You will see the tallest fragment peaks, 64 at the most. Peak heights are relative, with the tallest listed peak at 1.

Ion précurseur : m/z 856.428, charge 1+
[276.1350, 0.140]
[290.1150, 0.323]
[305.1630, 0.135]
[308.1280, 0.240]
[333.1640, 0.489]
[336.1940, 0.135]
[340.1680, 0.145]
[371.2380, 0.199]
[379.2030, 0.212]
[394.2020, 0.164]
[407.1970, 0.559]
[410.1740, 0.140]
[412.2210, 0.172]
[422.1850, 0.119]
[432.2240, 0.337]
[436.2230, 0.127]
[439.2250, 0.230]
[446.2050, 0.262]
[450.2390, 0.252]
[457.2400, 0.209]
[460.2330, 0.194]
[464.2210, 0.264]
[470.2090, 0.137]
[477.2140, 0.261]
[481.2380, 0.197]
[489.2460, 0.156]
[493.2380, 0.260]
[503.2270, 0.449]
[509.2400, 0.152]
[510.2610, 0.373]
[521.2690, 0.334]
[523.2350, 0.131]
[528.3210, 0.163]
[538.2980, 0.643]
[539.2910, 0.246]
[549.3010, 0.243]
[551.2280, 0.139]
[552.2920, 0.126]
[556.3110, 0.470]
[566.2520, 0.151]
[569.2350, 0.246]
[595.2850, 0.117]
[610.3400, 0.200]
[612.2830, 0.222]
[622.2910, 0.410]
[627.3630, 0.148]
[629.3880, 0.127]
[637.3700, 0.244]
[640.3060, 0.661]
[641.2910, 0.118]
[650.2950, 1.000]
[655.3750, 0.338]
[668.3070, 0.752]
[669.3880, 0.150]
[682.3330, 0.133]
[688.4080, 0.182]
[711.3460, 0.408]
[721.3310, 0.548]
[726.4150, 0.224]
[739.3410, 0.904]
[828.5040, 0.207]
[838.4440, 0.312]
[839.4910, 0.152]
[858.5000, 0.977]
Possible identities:
1. GSYVGGFAV | very high, 99%
Elemental formula: C40H57N9O12 | Monoisotopic mass: 855.4127 Da | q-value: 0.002 | Protein match: Ribonucleoprotein PTB-binding 2 (RAVER2, Q9HCJ3) | Residues: 268-276 | Neutral mass: 855.421 Da | Order not shown by the fragments: G1-Y3
What each peak is: internal GFA = 276.1350 | b3 = 308.1280 | internal GGFA = 333.1640 | y3 = 336.1940 | a4 = 379.2030 | b4 = 407.1970 | a5 = 436.2230 | b5-H2O = 446.2050 | y5 = 450.2390 | b5 = 464.2210 | b6-H2O = 503.2270 | y6 = 549.3010 | a7 = 640.3060 | b7-H2O = 650.2950 | b7 = 668.3070 | a8 = 711.3460 | b8-H2O = 721.3310 | b8 = 739.3410

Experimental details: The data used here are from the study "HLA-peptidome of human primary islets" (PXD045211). The sample derives from Homo sapiens. The sample: material: pancreatic islets; clinical group: non-diabetic donor; treatment: none (untreated); extract: HLA class I-bound peptides (W6/32 immunoprecipitation). No protease step here; the peptides were measured undigested. Spectra from timsTOF SCP.